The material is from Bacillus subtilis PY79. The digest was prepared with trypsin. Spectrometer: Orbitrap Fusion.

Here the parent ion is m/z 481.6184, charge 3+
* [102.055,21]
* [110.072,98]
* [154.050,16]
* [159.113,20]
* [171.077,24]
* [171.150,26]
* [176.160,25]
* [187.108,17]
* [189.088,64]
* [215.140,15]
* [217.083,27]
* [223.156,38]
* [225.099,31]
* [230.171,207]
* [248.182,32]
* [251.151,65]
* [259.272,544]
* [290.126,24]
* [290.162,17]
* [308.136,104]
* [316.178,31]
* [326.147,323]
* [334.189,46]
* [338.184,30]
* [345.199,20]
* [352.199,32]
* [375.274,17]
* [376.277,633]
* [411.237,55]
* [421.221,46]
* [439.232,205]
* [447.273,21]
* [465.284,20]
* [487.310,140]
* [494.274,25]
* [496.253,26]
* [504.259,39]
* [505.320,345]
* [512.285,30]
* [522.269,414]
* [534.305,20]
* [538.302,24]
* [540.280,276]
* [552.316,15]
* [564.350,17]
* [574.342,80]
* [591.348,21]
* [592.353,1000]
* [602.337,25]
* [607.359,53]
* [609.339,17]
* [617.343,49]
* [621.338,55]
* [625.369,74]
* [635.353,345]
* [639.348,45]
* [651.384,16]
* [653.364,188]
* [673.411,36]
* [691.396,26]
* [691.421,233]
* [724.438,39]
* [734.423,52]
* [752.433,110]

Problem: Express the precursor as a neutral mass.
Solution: From (m/z − 1.00728) × 3 we get 1441.833 Da.

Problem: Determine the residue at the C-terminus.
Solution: Lysine, i.e. K.

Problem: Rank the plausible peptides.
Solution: TSHITIVVSEK(tmt)
Confidence: 99%

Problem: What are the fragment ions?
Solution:
ion	m/z
Imm-E	102.055
Imm-H	110.072
internal VS-CO	159.113
b2-H2O	171.077
internal VS	187.108
b2	189.088
internal IT	215.140
internal SE	217.083
internal HI-CO	223.156
internal SH	225.099
tag ion	230.171
internal HI	251.151
b3-H2O	308.136
b3	326.147
internal HIT-H2O	334.189
internal SHI	338.184
internal HIT	352.199
y1	376.277
a4	411.237
b4-H2O	421.221
b4	439.232
internal HITI	465.284
y2-H2O	487.310
y2	505.320
a5	512.285
b5-H2O	522.269
b5	540.280
y3-H2O	574.342
y3	592.353
a6	625.369
b6-H2O	635.353
b6	653.364
y4-H2O	673.411
y4	691.421
a7	724.438
b7-H2O	734.423
b7	752.433

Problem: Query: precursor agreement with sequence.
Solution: The computed m/z is 481.6187; the error is therefore -0.7 ppm.